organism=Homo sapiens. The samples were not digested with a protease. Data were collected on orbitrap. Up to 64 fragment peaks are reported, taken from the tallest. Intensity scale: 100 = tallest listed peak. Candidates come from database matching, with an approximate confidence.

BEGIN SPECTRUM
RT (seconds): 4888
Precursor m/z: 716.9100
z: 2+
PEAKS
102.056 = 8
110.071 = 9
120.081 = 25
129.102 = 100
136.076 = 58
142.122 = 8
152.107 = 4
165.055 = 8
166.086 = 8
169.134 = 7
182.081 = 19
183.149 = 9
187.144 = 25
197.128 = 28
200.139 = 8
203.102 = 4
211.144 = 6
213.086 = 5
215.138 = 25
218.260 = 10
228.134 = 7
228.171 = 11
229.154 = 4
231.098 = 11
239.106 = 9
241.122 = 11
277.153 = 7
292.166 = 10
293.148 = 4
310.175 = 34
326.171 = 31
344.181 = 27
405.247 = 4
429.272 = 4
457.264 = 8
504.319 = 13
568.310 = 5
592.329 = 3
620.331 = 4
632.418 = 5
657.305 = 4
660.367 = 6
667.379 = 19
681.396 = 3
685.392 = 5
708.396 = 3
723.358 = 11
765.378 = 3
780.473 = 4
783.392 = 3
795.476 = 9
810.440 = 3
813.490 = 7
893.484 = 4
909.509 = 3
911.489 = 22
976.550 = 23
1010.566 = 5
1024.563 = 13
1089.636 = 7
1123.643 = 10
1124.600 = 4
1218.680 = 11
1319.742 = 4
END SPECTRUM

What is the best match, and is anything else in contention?
LTEIYKYIVKY
Match probability: 0.99

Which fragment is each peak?
102.06: immonium E | 136.08: immonium Y | 182.08: y1 | 187.14: a2 | 197.13: b2-H2O | 203.10: int. TE-CO | 213.09: int. TE-H2O | 215.14: b2 | 228.17: int. VK | 231.10: int. TE | 277.15: int. IY | 292.17: y2-H2O | 293.15: y2-NH3 | 310.18: y2 | 326.17: b3-H2O | 344.18: b3 | 429.27: a4 | 457.26: b4 | 504.32: y4-H2O | 568.31: int. IYKY | 620.33: b5 | 660.37: y10^2 | 685.39: y5 | 708.40: p-NH3^2 | 813.49: y6 | 893.48: b7-H2O | 911.49: b7 | 976.55: y7 | 1024.56: b8 | 1089.64: y8 | 1123.64: b9 | 1218.68: y9